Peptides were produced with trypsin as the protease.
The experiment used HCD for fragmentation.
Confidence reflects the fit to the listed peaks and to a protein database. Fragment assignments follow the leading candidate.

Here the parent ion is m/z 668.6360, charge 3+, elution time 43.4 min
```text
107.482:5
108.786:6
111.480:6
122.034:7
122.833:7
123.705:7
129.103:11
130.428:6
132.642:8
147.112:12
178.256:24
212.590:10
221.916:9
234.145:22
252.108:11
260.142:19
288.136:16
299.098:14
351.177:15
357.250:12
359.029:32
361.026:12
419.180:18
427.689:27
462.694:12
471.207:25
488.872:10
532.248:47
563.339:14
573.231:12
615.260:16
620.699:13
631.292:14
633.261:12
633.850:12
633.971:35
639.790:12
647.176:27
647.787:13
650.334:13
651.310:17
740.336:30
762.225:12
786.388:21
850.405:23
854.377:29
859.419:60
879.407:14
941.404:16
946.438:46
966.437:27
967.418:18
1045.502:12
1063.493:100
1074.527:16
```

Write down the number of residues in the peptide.
19 residues long.

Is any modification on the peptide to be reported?
Nope.

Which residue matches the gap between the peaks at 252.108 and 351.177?
Here the gap is 99.069, a match for valine (V) with its residue mass of 99.068.

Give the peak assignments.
[(147.112, "y1"), (234.145, "y2"), (879.407, "y8"), (966.437, "y9"), (1063.493, "y10"), (532.248, "y10++"), (252.108, "b2"), (351.177, "b3"), (740.336, "b7"), (854.377, "b8"), (427.689, "b8++"), (941.404, "b9"), (471.207, "b9++"), (129.103, "y1-H2O"), (419.180, "b8-NH3++"), (462.694, "b9-NH3++")]

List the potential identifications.
HNVSTSNNSPSTDNDSISK
Posterior probability: 99%
Alternatives: none

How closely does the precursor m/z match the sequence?
By calculation the m/z is 668.6349, which means an error of +1.7 ppm.

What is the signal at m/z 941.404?
The annotation at m/z 941.404 is b9, which stands for the first 9 residues (HNVSTSNNS), charge 1+.

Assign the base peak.
Peak m/z 1063.493 -> y10: the last 10 residues (PSTDNDSISK), charge 1+.